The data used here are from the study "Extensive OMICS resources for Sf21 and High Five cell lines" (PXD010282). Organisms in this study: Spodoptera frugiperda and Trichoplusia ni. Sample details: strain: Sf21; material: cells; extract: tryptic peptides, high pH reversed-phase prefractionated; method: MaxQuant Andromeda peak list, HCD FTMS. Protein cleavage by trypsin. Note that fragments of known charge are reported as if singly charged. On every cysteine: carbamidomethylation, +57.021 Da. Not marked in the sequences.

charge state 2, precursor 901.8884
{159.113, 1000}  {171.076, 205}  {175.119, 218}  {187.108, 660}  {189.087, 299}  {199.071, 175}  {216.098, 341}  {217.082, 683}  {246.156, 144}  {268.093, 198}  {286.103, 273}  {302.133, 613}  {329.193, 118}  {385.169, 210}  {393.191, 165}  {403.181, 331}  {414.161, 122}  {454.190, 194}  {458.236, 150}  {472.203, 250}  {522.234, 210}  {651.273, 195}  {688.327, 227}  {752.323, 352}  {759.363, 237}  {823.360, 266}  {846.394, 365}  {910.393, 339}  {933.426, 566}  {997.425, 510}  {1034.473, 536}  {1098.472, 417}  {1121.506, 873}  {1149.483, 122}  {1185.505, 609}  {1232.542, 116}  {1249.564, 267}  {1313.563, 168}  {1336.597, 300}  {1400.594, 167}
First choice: SVDTSQSTSSATEEM[Oxidation]AR
Probability: 99%
Modified residues: oxidation on M15
Elemental formula: C68H115N21O34S
Calculated mass: 1801.7636 Da
Explained intensity: 92%
Bond coverage: 15 of 16
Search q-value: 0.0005
Observed mass: 1801.762 Da
Order taken from the database: S1-V2
Marked peaks: 159.113 a2 | 171.076 internal-TS-H2O | 175.119 y1 | 187.108 b2 | 189.087 internal-TS | 199.071 internal-DT-H2O | 216.098 internal-SQ | 217.082 internal-DT | 246.156 y2 | 302.133 b3 | 329.193 y3-CH4SO | 385.169 b4-H2O | 393.191 y3 | 403.181 b4 | 458.236 y4-CH4SO | 472.203 b5-H2O | 522.234 y4 | 651.273 y5 | 688.327 y6-CH4SO | 752.323 y6 | 759.363 y7-CH4SO | 823.360 y7 | 846.394 y8-CH4SO | 910.393 y8 | 933.426 y9-CH4SO | 997.425 y9 | 1034.473 y10-CH4SO | 1098.472 y10 | 1121.506 y11-CH4SO | 1185.505 y11 | 1249.564 y12-CH4SO | 1313.563 y12 | 1336.597 y13-CH4SO | 1400.594 y13